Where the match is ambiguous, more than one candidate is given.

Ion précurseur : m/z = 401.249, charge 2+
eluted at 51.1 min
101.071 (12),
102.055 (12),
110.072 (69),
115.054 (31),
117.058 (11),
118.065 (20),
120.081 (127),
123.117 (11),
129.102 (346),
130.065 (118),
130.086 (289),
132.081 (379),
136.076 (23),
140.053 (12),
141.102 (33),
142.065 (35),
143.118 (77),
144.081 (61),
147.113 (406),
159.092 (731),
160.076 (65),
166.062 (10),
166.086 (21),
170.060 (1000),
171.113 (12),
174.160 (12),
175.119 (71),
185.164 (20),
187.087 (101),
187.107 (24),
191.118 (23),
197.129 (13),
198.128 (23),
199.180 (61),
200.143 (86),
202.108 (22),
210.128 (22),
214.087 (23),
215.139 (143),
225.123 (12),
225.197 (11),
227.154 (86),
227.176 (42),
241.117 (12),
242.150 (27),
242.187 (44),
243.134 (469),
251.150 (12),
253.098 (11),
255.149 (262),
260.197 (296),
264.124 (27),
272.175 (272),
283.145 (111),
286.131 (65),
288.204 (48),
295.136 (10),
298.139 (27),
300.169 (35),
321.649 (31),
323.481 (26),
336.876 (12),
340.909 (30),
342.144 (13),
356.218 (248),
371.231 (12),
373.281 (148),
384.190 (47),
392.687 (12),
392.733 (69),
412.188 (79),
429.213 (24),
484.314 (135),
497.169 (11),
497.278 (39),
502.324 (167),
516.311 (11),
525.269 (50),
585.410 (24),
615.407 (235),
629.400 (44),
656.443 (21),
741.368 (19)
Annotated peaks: imm E (102.055), y1-H2O (129.102), y1-NH3 (130.086), y1 (147.113), y2-H2O (242.187), y2 (260.197), a3 (272.175), b3 (300.169), int(ELI) (356.218), int(KEL) (371.231), y3 (373.281), prec-NH3^2+ (392.733), b4 (429.213), y4-H2O (484.314), y4 (502.324), b5-NH3 (525.269)
Proposed peptide: GNKELIK - possible, 45%; or KGNELLK - unlikely, 15%
Neutral mass: 800.483 Da

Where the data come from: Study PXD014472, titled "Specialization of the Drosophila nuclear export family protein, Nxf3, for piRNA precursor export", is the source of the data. Organism(s): Drosophila melanogaster. Conditions of this sample: strain: w1118; material: ovary; genotype: wild type (control); time: 3-5 days old; treatment: Nxf3 immunoprecipitation; extract: anti-Nxf3 immunoprecipitate, on-bead trypsin digest. Digest: trypsin. The measurements used Q Exactive HF as the mass spectrometer and HCD for fragmentation.